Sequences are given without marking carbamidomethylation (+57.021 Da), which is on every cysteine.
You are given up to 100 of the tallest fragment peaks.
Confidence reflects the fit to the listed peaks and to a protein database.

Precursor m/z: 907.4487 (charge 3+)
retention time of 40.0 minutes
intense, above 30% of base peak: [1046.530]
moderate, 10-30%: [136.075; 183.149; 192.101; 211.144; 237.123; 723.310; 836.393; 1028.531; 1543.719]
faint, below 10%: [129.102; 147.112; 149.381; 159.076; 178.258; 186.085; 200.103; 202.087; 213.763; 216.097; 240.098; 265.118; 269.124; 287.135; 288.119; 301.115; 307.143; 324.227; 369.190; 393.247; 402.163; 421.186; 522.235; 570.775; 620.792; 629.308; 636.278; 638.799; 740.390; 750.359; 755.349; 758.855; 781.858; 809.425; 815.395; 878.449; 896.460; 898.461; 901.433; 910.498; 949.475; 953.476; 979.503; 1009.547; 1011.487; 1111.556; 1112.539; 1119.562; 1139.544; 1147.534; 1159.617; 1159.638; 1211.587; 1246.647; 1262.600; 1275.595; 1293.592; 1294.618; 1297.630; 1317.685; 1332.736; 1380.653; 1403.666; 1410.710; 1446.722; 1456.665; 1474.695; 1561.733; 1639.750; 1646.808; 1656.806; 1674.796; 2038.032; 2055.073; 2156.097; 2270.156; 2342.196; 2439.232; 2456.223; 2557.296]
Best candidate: YTN[+0.9840]ANTPDRLQQASLPLLSNTNCK
Estimated confidence: 55%
Other contenders: YTNAN[+0.9840]TPDRLQQASLPLLSNTNCK, 35%
The fragments leave the site open.
Labelled peaks for the first candidate: 147.112 [y1 +K], 307.143 [y2 +C], 421.186 [y3 +N], 522.235 [y4 +T], 636.278 [y5 +N], 723.310 [y6 +S], 836.393 [y7 +L], 949.475 [y8 +L], 1046.530 [y9 +P], 1159.617 [y10 +L], 1246.647 [y11 +S], 1317.685 [y12 +A], 979.503 [y17^2+], 2055.073 [y18 +P], 2156.097 [y19 +T], 2270.156 [y20 +N], 2456.223 [y22 +N[+0.9840]A], 2557.296 [y23 +T], 265.118 [b2 +YT], 1147.534 [b10], 1275.595 [b11 +Q], 1403.666 [b12 +Q], 1474.695 [b13 +A], 1561.733 [b14 +S], 1674.796 [b15 +L], 129.102 [y1-18], 1028.531 [y9-18], 2038.032 [y18-17], 1543.719 [b14-18], 1656.806 [b15-18], 237.123 [a2], 1646.808 [a15], 159.076 [int. AS], 183.149 [int. LP-28], 200.103 [int. QA], 211.144 [int. LP], 216.097 [int. NT], 269.124 [int. ANT-18], 287.135 [int. ANT], 288.119 [int. TN[+0.9840]A], 301.115 [int. N[+0.9840]AN], 324.227 [int. LPL], 369.190 [int. PDR], 402.163 [int. TN[+0.9840]AN], 136.075 [imm Y]

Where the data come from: Sample conditions: material: chymotrypsinogen protein. The protein sample was treated with trypsin for digestion. The experiment used HCD for fragmentation.